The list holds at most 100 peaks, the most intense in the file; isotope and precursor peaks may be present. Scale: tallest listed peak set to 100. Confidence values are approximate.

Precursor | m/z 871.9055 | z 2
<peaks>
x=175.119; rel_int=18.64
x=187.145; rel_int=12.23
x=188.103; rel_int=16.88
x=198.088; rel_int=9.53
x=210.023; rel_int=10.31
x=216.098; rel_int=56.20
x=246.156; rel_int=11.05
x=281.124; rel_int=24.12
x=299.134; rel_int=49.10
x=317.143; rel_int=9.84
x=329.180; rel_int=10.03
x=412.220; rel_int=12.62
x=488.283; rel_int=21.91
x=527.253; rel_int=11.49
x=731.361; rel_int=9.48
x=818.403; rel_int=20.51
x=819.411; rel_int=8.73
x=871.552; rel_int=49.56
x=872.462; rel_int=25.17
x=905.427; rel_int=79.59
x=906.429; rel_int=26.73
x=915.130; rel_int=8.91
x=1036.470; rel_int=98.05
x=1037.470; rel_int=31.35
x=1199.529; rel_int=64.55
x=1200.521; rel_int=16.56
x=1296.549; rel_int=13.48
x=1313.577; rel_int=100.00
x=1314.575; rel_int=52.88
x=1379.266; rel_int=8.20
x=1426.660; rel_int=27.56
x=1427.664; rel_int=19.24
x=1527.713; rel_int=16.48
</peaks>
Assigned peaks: 175.119: y1 | 246.156: y2 | 488.283: y4 | 731.361: y6 | 818.403: y7 | 905.427: y8 | 1036.470: y9 | 1199.529: y10 | 1313.577: y11 | 1426.660: y12 | 1527.713: y13 | 216.098: b2 | 317.143: b3 | 1296.549: y11-NH3 | 198.088: b2-H2O | 299.134: b3-H2O | 412.220: b4-H2O | 527.253: b5-NH3 | 188.103: a2 | 329.180: internal-TLN | 819.411: y7 isotope | 906.429: y8 isotope | 1037.470: y9 isotope | 1314.575: y11 isotope | 1427.664: y12 isotope
Possible identities:
1) NTTLNYMSSNEELAR (99%)
Modifications: none; Elemental formula: C71H115N21O28S; Monoisotopic mass: 1741.7941 Da; Share of listed intensity explained: 84%; Backbone bonds with an ion: 11 of 14; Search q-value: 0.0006; Order not fixed by the main ion series: N1-T2, N10-E11, E12-L13

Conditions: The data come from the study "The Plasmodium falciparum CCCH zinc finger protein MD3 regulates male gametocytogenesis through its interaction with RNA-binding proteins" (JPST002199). Experimental condition: organism: Plasmodium falciparum. The digesting enzyme was trypsin. Fragment ions were generated by HCD.